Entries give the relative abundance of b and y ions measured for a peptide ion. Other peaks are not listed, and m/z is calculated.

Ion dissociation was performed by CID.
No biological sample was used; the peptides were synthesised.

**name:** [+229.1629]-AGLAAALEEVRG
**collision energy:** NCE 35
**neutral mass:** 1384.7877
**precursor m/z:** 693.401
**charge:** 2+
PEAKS
232.140 | 3.1 y_2
301.207 | 23.1 b_1
331.209 | 100.0 y_3
351.693 | 3.1 y_6 2+
358.229 | 30.8 b_2
458.248 | 6.2 y_9 2+
460.251 | 41.5 y_4
471.313 | 52.3 b_3
514.790 | 9.2 y_10 2+
542.350 | 52.3 b_4
543.301 | 41.5 y_11 2+
589.294 | 12.3 y_5
613.387 | 52.3 b_5
655.885 | 7.7 b_11 2+
702.378 | 7.7 y_6
773.415 | 23.1 y_7
797.508 | 35.4 b_7
844.452 | 26.1 y_8
915.489 | 32.3 y_9
926.551 | 41.5 b_8
1028.573 | 16.9 y_10
1055.593 | 46.1 b_9
1085.595 | 18.5 y_11
1154.662 | 6.2 b_10
END

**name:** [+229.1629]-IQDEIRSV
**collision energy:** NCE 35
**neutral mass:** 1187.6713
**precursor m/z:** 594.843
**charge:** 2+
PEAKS
205.118 | 2.0 y_2
343.254 | 13.0 b_1
361.219 | 3.0 y_3
471.313 | 12.0 b_2
474.303 | 99.0 y_4
492.787 | 55.0 b_6 2+
536.303 | 20.0 b_7 2+
603.346 | 58.0 y_5
715.382 | 100.0 b_4
718.373 | 7.0 y_6
828.466 | 19.0 b_5
846.432 | 19.0 y_7
END

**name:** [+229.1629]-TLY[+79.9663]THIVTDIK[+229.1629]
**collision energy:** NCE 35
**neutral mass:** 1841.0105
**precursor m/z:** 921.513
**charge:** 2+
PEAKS
331.218 | 7.0 b_1
376.276 | 47.0 y_1
444.302 | 6.0 b_2
459.297 | 4.0 y_6 2+
463.223 | 2.0 b_5 2+
489.360 | 100.0 y_2
569.299 | 1.0 b_7 2+
578.350 | 4.0 y_8 2+
604.387 | 16.0 y_3
619.823 | 3.0 b_8 2+
677.336 | 3.0 b_9 2+
687.332 | 13.0 b_3
699.865 | 2.0 y_9 2+
705.434 | 32.0 y_4
756.407 | 7.0 y_10 2+
788.379 | 16.0 b_4
804.503 | 41.0 y_5
925.438 | 6.0 b_5
1038.522 | 24.0 b_6
1054.646 | 16.0 y_7
1137.591 | 24.0 b_7
1155.693 | 10.0 y_8
1238.638 | 3.0 b_8
1353.665 | 57.0 b_9
1398.723 | 4.0 y_9
1466.749 | 30.0 b_10
1511.807 | 5.0 y_10
END

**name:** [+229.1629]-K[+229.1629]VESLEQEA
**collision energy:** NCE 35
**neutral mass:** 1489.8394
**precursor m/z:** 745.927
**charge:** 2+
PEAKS
451.789 | 8.0 b_4 2+
508.331 | 10.0 b_5 2+
572.853 | 45.0 b_6 2+
587.428 | 6.0 b_1
636.882 | 78.0 b_7 2+
686.497 | 6.0 b_2
701.403 | 100.0 b_8 2+
815.539 | 8.0 b_3
902.571 | 4.0 b_4
1015.655 | 8.0 b_5
1144.698 | 17.0 b_6
1272.756 | 3.0 b_7
END

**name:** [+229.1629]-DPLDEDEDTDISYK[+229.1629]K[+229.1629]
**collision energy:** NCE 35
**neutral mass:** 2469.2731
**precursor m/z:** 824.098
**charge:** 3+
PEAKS
345.197 | 30.0 b_1
367.270 | 3.0 y_2 2+
376.276 | 12.0 y_1
442.250 | 2.0 b_2
448.802 | 4.0 y_3 2+
492.318 | 11.0 y_4 2+
548.860 | 100.0 y_5 2+
555.334 | 5.0 b_3
606.374 | 4.0 y_6 2+
656.897 | 37.0 y_7 2+
670.361 | 38.0 b_4
714.411 | 7.0 y_8 2+
733.534 | 8.0 y_2
778.932 | 36.0 y_9 2+
799.404 | 7.0 b_5
836.446 | 6.0 y_10 2+
896.597 | 5.0 y_3
900.967 | 28.0 y_11 2+
914.430 | 19.0 b_6
958.480 | 5.0 y_12 2+
983.629 | 14.0 y_4
1015.023 | 3.0 y_13 2+
1043.473 | 6.0 b_7
1048.010 | 6.0 b_14 2+
1063.549 | 98.0 y_14 2+
1096.713 | 5.0 y_5
1158.500 | 51.0 b_8
1211.740 | 2.0 y_6
1259.548 | 2.0 b_9
1312.788 | 3.0 y_7
1374.575 | 25.0 b_10
1487.659 | 3.0 b_11
END

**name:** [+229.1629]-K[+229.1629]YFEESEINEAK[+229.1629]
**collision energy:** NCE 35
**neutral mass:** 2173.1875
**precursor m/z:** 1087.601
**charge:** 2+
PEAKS
376.276 | 49.0 y_1
447.313 | 75.0 y_2
574.803 | 2.0 y_8 2+
576.355 | 31.0 y_3
587.428 | 91.0 b_1
621.842 | 3.0 b_6 2+
686.363 | 24.0 b_7 2+
690.398 | 60.0 y_4
742.906 | 8.0 b_8 2+
750.491 | 44.0 b_2
799.927 | 27.0 b_9 2+
803.482 | 69.0 y_5
864.448 | 33.0 b_10 2+
897.560 | 45.0 b_3
899.967 | 21.0 b_11 2+
932.525 | 25.0 y_6
1019.557 | 100.0 y_7
1026.602 | 100.0 b_4
1148.600 | 67.0 y_8
1155.645 | 90.0 b_5
1242.677 | 26.0 b_6
1277.642 | 39.0 y_9
1371.720 | 95.0 b_7
1424.711 | 51.0 y_10
1484.804 | 55.0 b_8
1587.774 | 84.0 y_11
1598.847 | 40.0 b_9
1727.889 | 74.0 b_10
1798.926 | 49.0 b_11
END

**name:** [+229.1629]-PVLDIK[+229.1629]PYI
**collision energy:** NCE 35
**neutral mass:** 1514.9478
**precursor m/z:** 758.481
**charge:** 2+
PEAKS
392.218 | 3.0 y_3
426.291 | 16.0 b_2
539.375 | 13.0 b_3
562.876 | 100.0 b_6 2+
611.402 | 5.0 b_7 2+
654.402 | 85.0 b_4
692.934 | 40.0 b_8 2+
767.486 | 7.0 b_5
862.560 | 52.0 y_5
977.587 | 19.0 y_6
1090.671 | 15.0 y_7
1124.744 | 9.0 b_6
1189.739 | 3.0 y_8
END

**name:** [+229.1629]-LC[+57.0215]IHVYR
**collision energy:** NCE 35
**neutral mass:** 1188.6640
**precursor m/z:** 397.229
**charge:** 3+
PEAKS
175.119 | 6.0 y_1
287.658 | 48.0 y_4 2+
338.182 | 36.0 y_2
343.254 | 5.0 b_1
344.200 | 4.0 y_5 2+
377.218 | 57.0 b_4 2+
424.216 | 5.0 y_6 2+
426.752 | 12.0 b_5 2+
437.251 | 100.0 y_3
503.285 | 36.0 b_2
508.283 | 3.0 b_6 2+
574.310 | 39.0 y_4
616.369 | 54.0 b_3
687.394 | 2.0 y_5
753.428 | 2.0 b_4
847.424 | 2.0 y_6
END

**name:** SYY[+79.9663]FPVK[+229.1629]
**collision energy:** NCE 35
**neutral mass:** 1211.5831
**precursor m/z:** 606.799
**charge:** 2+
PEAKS
251.103 | 4.0 b_2
360.236 | 1.0 y_4 2+
376.276 | 36.0 y_1
475.344 | 5.0 y_2
481.751 | 6.0 y_5 2+
494.132 | 37.0 b_3
563.283 | 4.0 y_6 2+
572.397 | 100.0 y_3
641.201 | 52.0 b_4
719.465 | 24.0 y_4
738.253 | 3.0 b_5
837.322 | 18.0 b_6
962.495 | 17.0 y_5
END

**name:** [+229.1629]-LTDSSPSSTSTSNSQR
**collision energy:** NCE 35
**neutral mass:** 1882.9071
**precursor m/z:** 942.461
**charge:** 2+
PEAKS
343.254 | 11.0 b_1
390.210 | 1.0 y_3
444.302 | 7.0 b_2
504.252 | 2.0 y_4
559.329 | 87.0 b_3
591.284 | 4.0 y_5
646.361 | 12.0 b_4
692.332 | 4.0 y_6
733.393 | 25.0 b_5
779.364 | 7.0 y_7
830.446 | 1.0 b_6
880.412 | 6.0 y_8
917.478 | 5.0 b_7
967.444 | 5.0 y_9
1004.510 | 4.0 b_8
1054.476 | 3.0 y_10
1105.557 | 5.0 b_9
1151.529 | 41.0 y_11
1192.589 | 4.0 b_10
1238.561 | 14.0 y_12
1293.637 | 5.0 b_11
1325.593 | 100.0 y_13
1380.669 | 3.0 b_12
1440.620 | 10.0 y_14
1494.712 | 4.0 b_13
1541.667 | 23.0 y_15
1581.744 | 2.0 b_14
1709.803 | 7.0 b_15
END

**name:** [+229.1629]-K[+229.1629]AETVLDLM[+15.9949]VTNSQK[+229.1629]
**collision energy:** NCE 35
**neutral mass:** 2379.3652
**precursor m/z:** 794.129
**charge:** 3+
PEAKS
376.276 | 13.0 y_1
394.258 | 5.0 b_3 2+
444.781 | 6.0 b_4 2+
494.316 | 10.0 b_5 2+
504.334 | 12.0 y_2
550.858 | 15.0 b_6 2+
583.326 | 1.0 y_8 2+
587.428 | 1.0 b_1
591.366 | 19.0 y_3
608.371 | 89.0 b_7 2+
664.913 | 52.0 b_8 2+
697.382 | 3.0 y_10 2+
705.409 | 24.0 y_4
738.431 | 100.0 b_9 2+
797.440 | 2.0 y_12 2+
806.457 | 46.0 y_5
838.489 | 21.0 b_11 2+
888.555 | 6.0 b_4
895.510 | 17.0 b_12 2+
905.525 | 19.0 y_6
939.026 | 13.0 b_13 2+
987.624 | 5.0 b_5
1003.056 | 11.0 b_14 2+
1052.561 | 8.0 y_7
1100.708 | 5.0 b_6
1165.645 | 8.0 y_8
1215.735 | 6.0 b_7
1280.672 | 3.0 y_9
1328.819 | 4.0 b_8
1475.854 | 1.0 b_9
END